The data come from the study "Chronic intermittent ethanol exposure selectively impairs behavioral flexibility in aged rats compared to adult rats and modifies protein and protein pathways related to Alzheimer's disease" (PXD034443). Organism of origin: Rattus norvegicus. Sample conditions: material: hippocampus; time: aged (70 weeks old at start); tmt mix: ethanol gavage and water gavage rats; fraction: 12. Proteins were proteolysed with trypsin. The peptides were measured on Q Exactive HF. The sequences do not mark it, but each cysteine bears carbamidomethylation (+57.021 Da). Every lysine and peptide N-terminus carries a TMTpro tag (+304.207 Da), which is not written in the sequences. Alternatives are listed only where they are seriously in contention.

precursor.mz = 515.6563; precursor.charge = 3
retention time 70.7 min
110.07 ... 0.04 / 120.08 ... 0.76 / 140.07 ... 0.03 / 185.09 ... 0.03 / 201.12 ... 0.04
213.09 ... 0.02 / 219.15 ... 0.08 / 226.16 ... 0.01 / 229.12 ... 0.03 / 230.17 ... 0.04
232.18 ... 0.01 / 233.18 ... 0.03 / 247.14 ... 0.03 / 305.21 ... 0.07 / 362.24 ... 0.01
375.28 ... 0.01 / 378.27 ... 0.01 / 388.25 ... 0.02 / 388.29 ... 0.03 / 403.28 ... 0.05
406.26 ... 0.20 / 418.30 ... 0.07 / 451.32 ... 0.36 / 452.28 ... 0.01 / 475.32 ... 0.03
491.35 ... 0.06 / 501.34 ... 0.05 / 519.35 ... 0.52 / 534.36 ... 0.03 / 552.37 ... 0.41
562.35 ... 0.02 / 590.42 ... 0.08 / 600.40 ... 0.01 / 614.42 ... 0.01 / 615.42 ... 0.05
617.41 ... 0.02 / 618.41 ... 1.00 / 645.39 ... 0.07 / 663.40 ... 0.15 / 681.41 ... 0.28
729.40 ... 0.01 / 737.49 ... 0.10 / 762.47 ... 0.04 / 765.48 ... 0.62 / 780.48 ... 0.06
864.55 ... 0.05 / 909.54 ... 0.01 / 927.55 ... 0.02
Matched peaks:
451.32 → y1
226.16 → y1^2
552.37 → y2
681.41 → y3
780.48 → y4
927.55 → y5
406.26 → b1
519.35 → b2
618.41 → b3
765.48 → b4
864.55 → b5
534.36 → y2-H2O
663.40 → y3-H2O
762.47 → y4-H2O
909.54 → y5-H2O
501.34 → b2-H2O
600.40 → b3-H2O
378.27 → a1
491.35 → a2
590.42 → a3
737.49 → a4
201.12 → internal VE-CO
219.15 → internal VF-CO
229.12 → internal VE
247.14 → internal VF
120.08 → immonium F
305.21 → cleaved tag
Best hit: TIVFVETK (confidence 50%); TLVFVETK (confidence 50%)